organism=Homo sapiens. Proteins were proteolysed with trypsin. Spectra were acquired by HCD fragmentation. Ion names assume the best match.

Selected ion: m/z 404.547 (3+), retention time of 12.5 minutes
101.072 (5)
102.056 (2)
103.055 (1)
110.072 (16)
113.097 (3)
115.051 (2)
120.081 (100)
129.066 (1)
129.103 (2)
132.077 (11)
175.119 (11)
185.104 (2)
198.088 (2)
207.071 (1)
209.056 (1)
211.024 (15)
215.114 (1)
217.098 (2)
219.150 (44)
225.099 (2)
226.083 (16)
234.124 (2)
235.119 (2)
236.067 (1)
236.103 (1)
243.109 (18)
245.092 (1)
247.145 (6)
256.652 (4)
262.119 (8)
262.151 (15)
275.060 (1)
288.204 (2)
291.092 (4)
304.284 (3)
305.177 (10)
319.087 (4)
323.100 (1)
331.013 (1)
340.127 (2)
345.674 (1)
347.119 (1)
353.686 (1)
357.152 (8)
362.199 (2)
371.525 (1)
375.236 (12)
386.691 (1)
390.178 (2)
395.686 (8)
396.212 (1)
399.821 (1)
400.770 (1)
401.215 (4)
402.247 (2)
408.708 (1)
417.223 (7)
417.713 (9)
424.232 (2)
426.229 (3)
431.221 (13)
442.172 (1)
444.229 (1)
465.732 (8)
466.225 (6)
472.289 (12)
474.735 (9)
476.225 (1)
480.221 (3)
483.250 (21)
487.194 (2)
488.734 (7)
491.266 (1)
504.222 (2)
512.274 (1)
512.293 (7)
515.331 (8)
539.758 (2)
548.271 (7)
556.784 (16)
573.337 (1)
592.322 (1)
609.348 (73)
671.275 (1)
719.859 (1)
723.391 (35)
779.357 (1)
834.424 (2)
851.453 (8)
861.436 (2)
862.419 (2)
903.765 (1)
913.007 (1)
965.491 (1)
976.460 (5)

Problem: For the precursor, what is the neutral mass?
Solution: It comes to 1210.619 Da, via (m/z − 1.00728) × 3.

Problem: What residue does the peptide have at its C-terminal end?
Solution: Arginine (R).

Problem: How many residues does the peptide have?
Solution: 10 residues in total.

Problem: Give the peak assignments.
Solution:
ion	m/z
Imm-F	120.081
y5	609.348
a2	219.150
y6	723.391
y8++	483.250
internal NQ	243.109
Imm-H	110.072
y9++	556.784
y2	262.151
y3	375.236
y1	175.119
y5++	305.177
y8-NH3++	474.735
y7-NH3++	417.713
internal FN	262.119
y7	851.453
internal NQN	357.152
y4	512.293
y9-NH3++	548.271
y7-H2O++	417.223
b2	247.145
Imm-Q	101.072
y4++	256.652
y7++	426.229
internal PH	235.119
internal FNQ	390.178
y6++	362.199
y7-NH3	834.424
internal FNQN	504.222
internal FN-CO	234.124
y5-NH3	592.322
internal NQ-CO	215.114
y6-NH3++	353.686
y8	965.491
y9+++	371.525

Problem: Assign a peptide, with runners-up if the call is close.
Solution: VFNQNPHLSR
Conf.: 99%